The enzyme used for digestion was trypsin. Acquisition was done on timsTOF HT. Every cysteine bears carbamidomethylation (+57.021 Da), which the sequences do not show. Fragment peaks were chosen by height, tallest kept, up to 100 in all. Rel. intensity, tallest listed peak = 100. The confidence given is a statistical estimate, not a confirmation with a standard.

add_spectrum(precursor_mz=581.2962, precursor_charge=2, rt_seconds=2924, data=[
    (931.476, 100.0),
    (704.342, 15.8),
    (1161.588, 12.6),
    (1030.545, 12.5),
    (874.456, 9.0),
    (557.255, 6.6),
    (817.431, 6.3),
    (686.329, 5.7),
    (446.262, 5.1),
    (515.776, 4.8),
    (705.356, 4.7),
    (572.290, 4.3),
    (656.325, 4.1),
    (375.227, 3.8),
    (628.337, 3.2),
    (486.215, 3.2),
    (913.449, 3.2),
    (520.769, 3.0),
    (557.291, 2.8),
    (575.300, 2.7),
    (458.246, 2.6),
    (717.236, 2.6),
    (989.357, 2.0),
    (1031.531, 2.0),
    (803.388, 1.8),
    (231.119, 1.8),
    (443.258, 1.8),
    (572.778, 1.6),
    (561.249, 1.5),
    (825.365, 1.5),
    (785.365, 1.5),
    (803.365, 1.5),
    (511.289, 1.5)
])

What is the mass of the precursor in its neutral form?
Computed: 1160.578 Da. Method: (m/z − 1.00728) × 2.

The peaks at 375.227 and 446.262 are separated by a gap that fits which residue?
Here the gap is 71.035, a match for alanine (A) with its residue mass of 71.037.

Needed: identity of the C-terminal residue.
Lysine (K)

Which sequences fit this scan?
MVGGIEEAVEK (prob. 99%)

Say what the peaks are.
375.227	y3 +VEK
446.262	y4 +A
575.300	y5 +E
704.342	y6 +E
817.431	y7 +I
874.456	y8 +G
931.476	y9 +G
1030.545	y10 +V
515.776	y10++
231.119	b2 +MV
458.246	b5 +GGI
557.291	y5-H2O
686.329	y6-H2O
913.449	y9-H2O
572.290	precursor-H2O++
572.778	precursor-NH3++
1161.588	precursor

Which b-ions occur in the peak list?
b2 and b5.

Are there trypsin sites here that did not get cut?
None present.

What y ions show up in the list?
y3, y4, y5, y6, y7, y8, y9 and y10.

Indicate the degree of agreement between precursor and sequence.
The theoretical value, m/z 581.2946, yields a relative error of +2.7 ppm.